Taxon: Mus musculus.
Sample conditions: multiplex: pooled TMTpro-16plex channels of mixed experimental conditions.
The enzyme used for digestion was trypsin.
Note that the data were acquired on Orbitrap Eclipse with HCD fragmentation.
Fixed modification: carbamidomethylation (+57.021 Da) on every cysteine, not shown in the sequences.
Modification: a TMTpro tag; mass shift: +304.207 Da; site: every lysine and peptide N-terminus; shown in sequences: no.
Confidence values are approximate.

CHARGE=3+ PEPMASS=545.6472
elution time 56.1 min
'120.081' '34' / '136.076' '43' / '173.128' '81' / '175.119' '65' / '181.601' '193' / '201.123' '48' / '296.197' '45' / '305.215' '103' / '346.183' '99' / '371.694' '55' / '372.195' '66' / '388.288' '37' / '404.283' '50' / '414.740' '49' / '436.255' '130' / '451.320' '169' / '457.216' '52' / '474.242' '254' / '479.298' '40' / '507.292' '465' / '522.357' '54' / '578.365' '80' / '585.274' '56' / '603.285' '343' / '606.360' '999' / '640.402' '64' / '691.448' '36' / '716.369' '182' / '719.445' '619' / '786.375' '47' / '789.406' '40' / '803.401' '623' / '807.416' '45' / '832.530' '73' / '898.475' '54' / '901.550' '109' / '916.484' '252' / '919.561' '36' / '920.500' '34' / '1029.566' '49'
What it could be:
1) MAVILSLEQGNR: very high, 99%
Elemental formula: C64[13C]7H124N18[15N]2O21S | Neutral mass: 1633.920 Da
Ions assigned: 606.360 b3, 803.401 y7, 719.445 b4, 507.292 b2, 603.285 y5, 474.242 y4, 916.484 y8, 716.369 y6, 436.255 b1, 901.550 b6-18, 305.215 whole tag, 346.183 y3, 173.128 internal LS-28, 578.365 a3, 832.530 b5, 175.119 y1, 585.274 y5-18, 898.475 y8-18, 457.216 y4-17, 1029.566 y9, 201.123 internal LS, 786.375 y7-17, 479.298 a2, 919.561 b6, 691.448 a4